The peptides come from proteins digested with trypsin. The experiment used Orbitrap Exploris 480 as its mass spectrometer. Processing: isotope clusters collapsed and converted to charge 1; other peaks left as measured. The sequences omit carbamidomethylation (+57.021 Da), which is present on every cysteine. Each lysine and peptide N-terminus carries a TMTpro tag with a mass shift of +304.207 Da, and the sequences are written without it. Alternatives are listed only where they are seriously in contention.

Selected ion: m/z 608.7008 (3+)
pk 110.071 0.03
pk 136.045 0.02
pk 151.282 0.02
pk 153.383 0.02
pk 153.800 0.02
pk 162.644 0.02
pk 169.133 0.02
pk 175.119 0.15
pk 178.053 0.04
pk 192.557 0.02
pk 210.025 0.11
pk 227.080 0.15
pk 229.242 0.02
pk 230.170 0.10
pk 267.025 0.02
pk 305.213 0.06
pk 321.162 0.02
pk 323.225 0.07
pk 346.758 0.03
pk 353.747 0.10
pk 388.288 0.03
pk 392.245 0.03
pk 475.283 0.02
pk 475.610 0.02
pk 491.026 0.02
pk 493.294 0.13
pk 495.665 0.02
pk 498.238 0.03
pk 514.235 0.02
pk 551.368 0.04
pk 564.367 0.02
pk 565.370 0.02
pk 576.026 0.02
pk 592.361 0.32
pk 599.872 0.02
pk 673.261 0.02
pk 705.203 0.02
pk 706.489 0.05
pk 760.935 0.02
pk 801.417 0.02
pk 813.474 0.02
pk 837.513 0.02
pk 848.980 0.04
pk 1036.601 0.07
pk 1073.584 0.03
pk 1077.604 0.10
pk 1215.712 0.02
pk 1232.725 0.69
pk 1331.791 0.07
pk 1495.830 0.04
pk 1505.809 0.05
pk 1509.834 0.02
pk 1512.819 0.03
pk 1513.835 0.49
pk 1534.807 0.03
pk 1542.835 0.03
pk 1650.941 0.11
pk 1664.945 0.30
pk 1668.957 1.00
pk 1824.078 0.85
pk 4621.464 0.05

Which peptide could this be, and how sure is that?
STVPVGTGDKVR
Conf.: almost certain, 99%

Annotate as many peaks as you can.
175.119: y1, 706.489: y3, 353.747: y3^2+, 1036.601: y7, 1232.725: y9, 1331.791: y10, 392.245: b1, 493.294: b2, 592.361: b3, 475.283: b2-H2O, 564.367: a3, 1824.078: p, 305.213: cleaved tag